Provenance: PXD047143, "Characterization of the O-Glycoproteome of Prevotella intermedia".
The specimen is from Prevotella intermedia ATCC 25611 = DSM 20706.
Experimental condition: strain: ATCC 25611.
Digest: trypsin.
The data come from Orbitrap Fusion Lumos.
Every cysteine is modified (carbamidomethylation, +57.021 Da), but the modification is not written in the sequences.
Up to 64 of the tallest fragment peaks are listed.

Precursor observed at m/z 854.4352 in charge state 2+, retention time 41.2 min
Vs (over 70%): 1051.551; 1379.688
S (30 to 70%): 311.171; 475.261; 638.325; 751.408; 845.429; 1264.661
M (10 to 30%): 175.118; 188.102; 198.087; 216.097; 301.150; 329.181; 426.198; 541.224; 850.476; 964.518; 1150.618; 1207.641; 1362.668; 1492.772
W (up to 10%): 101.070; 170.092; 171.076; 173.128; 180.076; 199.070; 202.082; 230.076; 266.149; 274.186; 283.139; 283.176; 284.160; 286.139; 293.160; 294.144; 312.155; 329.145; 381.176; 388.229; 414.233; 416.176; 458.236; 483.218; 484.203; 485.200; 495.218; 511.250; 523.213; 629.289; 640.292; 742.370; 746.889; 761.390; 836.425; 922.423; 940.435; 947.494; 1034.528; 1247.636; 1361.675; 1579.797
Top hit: QSIN(deam)GGVSNVLYSNVR
Certainty: 99%
Could also be: nothing close
PTMs: deamidation on N4
Molecular formula: C72H118N22O26
Theoretical neutral mass: 1706.8588 Da
Precursor error: -1.7 ppm
Explained intensity: 90%
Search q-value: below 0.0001
Precursor neutral mass: 1706.856 Da
Stretches of unproven order: none
Ions assigned: 101.070 is a1 | 175.118 is y1 | 188.102 is a2 | 198.087 is b2-18 | 199.070 is b2-17 | 202.082 is SN internal | 216.097 is b2 | 230.076 is N(deam)GG internal | 274.186 is y2 | 283.139 is VSN-18 internal | 286.139 is IN(deam)G internal | 301.150 is VSN internal | 311.171 is b3-18 | 312.155 is b3-17 | 329.145 is N(deam)GGV internal | 329.181 is b3 | 388.229 is y3 | 414.233 is SNVL internal | 426.198 is b4-18 | 458.236 is y4-17 | 475.261 is y4 | 483.218 is b5-18 | 484.203 is b5-17 | 541.224 is b6-17 | 638.325 is y5 | 640.292 is b7-17 | 746.889 is y14(2+) | 751.408 is y6 | 845.429 is parent-18(2+) | 850.476 is y7 | 940.435 is b10-17 | 947.494 is y8-17 | 964.518 is y8 | 1034.528 is y9-17 | 1051.551 is y9 | 1150.618 is y10 | 1207.641 is y11 | 1247.636 is y12-17 | 1264.661 is y12 | 1361.675 is y13-18 | 1362.668 is y13-17 | 1379.688 is y13 | 1492.772 is y14 | 1579.797 is y15